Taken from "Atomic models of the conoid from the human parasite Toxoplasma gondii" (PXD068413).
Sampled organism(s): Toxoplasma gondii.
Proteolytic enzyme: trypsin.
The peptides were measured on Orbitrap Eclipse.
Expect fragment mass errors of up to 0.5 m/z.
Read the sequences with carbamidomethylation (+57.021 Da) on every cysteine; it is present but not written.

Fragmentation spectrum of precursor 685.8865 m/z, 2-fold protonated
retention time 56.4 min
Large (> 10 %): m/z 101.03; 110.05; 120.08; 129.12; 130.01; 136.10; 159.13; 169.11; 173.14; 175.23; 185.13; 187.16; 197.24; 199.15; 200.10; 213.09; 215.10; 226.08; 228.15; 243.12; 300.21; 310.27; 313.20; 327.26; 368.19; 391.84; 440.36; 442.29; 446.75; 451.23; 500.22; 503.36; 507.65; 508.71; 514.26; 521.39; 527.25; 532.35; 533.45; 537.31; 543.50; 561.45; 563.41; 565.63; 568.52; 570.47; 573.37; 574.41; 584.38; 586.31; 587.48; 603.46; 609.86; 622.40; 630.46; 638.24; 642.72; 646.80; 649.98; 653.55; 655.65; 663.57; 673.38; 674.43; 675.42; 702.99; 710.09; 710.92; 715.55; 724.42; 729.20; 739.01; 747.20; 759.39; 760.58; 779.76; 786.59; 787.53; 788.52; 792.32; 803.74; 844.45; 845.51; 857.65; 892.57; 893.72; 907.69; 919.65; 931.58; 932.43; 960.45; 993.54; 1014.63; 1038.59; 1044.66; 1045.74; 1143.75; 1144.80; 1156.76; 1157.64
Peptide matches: {"NLVLSGIAAPSSGGK": "very strong"}
Monoisotopic mass: 1369.7565 Da | Matched intensity: 40% | Bond coverage: 8 of 14 | From protein: Apicomplexan specific, related protein (TGME49_223790, S8G5H2) | Protein's organism: Toxoplasma gondii | Observed mass: 1369.758 Da | Residues whose order the peaks leave open: N1-L2, P10-K15
Explained peaks: y6 = 532.35, y7 = 603.46, y8 = 674.43, y9 = 787.53, y10 = 844.45, y11 = 931.58, y12 = 1044.66, y13 = 1143.75, b2 = 228.15, b3 = 327.26, b4 = 440.36, b6 = 584.38, y1-H2O = 129.12, y2-NH3 = 187.16, b3-NH3 = 310.27, b10-NH3 = 919.65, a2 = 200.10, y6 13C = 533.45, y8 13C = 675.42, y10 13C = 845.51, y11 13C = 932.43, y12 13C = 1045.74, y13 13C = 1144.80